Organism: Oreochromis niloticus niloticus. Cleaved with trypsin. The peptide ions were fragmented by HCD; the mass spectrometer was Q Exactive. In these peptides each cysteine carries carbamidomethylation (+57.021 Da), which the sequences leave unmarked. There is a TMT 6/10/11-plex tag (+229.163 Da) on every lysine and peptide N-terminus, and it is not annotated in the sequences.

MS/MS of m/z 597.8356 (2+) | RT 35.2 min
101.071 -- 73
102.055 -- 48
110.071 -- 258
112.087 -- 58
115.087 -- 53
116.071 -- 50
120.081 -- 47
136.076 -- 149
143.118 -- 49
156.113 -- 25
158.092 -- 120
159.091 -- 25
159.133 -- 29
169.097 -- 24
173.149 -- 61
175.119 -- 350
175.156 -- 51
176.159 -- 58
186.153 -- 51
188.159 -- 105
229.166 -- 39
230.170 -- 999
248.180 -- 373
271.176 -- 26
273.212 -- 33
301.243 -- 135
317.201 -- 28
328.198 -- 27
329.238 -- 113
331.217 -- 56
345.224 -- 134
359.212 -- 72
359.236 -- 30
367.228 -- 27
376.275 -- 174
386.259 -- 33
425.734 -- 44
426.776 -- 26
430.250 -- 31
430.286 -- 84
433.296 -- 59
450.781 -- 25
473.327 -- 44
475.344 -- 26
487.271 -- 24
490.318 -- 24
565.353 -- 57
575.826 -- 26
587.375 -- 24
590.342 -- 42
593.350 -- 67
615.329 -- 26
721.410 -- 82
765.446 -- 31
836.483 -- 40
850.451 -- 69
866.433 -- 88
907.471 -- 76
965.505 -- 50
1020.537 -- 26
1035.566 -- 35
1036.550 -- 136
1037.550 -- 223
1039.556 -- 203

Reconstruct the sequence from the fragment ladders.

Precursor at m/z 597.8356 and 2+, hence neutral mass 1193.657 Da.

y ions, from the C-terminus, starting at water plus a proton (19.018):
y1 175.119: +156.101 = R
y3 345.224: +170.105 = maybe A + V, or G + L/I; order not shown
y? 866.433: +521.209 = a stretch that the mass alone does not identify
Remainder from the last y ion to MH+: 328.23 = V with the terminal +229.16

Here is the b series, read from the N-terminus and starting from a proton (1.007):
b1 329.238: +328.231 = V with the terminal +229.16
b2 430.286: +101.048 = T
b3 593.350: +163.064 = Y
b4 721.410: +128.060 = Q
b5 850.451: +129.041 = E
b6 907.471: +57.020 = G
Difference between MH+ less water and the last b ion: 269.18 = maybe L/I + R; order not shown

Between the cleavages of b 907.471 and y 175.119, by the precursor mass: 113.08 = L/I

We match the spectrum to VTYQEGLR, calculated mass 1193.661 Da. Telling L from I takes more than these masses.

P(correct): 0.99
Peak assignments: 101.071 imm. Q, 102.055 imm. E, 112.087 imm. R-17, 136.076 imm. Y, 158.092 y1-17, 175.119 y1, 230.170 whole tag, 271.176 y2-17, 301.243 a1, 328.198 y3-17, 329.238 b1, 345.224 y3, 430.286 b2, 565.353 a3, 593.350 b3, 721.410 b4, 850.451 b5, 866.433 y7, 907.471 b6